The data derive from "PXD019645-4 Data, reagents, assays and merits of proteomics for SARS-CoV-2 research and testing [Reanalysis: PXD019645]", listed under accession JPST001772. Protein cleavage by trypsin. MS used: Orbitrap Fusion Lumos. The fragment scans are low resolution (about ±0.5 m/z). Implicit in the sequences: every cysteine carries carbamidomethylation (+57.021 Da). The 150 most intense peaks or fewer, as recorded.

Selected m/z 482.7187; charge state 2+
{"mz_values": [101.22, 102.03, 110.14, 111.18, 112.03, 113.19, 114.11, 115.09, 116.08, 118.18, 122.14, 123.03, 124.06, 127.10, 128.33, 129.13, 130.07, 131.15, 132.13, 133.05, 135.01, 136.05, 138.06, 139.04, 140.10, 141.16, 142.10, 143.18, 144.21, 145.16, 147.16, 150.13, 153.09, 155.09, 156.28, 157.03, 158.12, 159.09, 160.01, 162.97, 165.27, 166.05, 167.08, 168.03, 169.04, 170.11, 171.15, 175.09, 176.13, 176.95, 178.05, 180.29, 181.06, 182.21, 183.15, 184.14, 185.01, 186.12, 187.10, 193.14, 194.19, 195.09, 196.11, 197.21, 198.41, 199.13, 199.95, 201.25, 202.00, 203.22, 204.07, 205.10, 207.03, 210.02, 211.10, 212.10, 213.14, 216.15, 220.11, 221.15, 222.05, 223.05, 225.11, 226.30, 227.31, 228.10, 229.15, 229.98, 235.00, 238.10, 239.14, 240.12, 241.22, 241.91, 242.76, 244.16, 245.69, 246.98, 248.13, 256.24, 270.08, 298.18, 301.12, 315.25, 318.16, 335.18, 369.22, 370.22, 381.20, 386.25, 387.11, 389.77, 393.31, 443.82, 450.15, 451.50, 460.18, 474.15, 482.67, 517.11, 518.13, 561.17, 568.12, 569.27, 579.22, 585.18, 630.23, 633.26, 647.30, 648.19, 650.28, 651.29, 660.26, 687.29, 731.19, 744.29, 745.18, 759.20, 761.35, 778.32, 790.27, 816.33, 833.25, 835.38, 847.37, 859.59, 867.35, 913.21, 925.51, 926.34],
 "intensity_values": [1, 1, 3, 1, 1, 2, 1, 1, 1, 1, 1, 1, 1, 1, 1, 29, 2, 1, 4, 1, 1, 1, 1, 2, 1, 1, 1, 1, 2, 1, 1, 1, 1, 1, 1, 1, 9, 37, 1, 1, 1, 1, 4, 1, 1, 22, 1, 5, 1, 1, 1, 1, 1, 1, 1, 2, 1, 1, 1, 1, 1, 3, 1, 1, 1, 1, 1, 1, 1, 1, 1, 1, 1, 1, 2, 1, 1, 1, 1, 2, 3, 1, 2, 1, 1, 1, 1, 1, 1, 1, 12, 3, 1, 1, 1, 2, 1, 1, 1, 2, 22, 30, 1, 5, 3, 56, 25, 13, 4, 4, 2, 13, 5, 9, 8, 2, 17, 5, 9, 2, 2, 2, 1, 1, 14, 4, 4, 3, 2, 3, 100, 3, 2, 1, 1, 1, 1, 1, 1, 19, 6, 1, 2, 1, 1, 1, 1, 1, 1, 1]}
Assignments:
175.09 y1 +R
335.18 y2 +C
450.15 y3 +D
579.22 y4 +E
650.28 y5 +A
778.32 y6 +K
389.77 y6²⁺
315.25 b2 +WK
386.25 b3 +A
630.23 b5 +ED
790.27 b6 +C
158.12 y1-NH3
318.16 y2-NH3
561.17 y4-H2O
633.26 y5-NH3
298.18 b2-NH3
369.22 b3-NH3
651.29 y5 M+1
Best candidate: WKAEDCR, firm, 99%
Share of listed intensity explained: 52%; Bonds covered: 6 of 6; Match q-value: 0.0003; Measured neutral mass: 963.423 Da; Residues whose order the peaks leave open: none